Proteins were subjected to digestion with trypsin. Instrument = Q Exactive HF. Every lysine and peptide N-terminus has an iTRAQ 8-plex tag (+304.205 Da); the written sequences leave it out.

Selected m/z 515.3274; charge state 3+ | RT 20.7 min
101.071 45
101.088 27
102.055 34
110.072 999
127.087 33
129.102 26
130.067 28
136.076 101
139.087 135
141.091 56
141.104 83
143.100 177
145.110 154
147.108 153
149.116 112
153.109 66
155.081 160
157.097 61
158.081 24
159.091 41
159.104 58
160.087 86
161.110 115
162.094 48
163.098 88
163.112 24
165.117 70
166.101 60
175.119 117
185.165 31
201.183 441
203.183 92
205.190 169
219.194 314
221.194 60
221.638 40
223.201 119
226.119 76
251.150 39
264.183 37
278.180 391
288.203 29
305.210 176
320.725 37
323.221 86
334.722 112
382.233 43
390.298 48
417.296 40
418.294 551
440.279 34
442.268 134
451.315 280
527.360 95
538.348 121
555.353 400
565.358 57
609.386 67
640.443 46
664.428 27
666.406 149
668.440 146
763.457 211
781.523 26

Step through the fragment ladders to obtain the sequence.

The precursor ion at m/z 515.3274 carries charge 3+, so its neutral mass is 1542.960 Da.

y ions read from the C-terminal end; the starting point is water plus a proton (19.018):
y1 451.315: +432.297 = K(+304.21)
y2 538.348: +87.033 = S
y3 609.386: +71.038 = A
y4 666.406: +57.020 = G
y5 763.457: +97.051 = P
From the last y ion to the intact peptide (MH+): 780.51 = a stretch that the mass alone does not identify

b ions, from the N-terminus, starting at a proton (1.007):
b1 418.294: +417.287 = L/I with the terminal +304.21
b2 555.353: +137.059 = H
b3 668.440: +113.087 = L/I
b4 781.523: +113.083 = L/I

Match = LHLLPGASK, mass (calc.) = 1542.971 Da. The ladders do not distinguish L from I.

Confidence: highly likely
Labelled peaks:
451.315	y1
538.348	y2
609.386	y3
666.406	y4
763.457	y5
382.233	y5++
418.294	b1
555.353	b2
278.180	b2++
668.440	b3
334.722	b3++
781.523	b4
390.298	a1
527.360	a2
640.443	a3
127.087	int. PG-CO
155.081	int. PG
226.119	int. PGA
251.150	int. HL
110.072	Imm-H
305.210	cleaved tag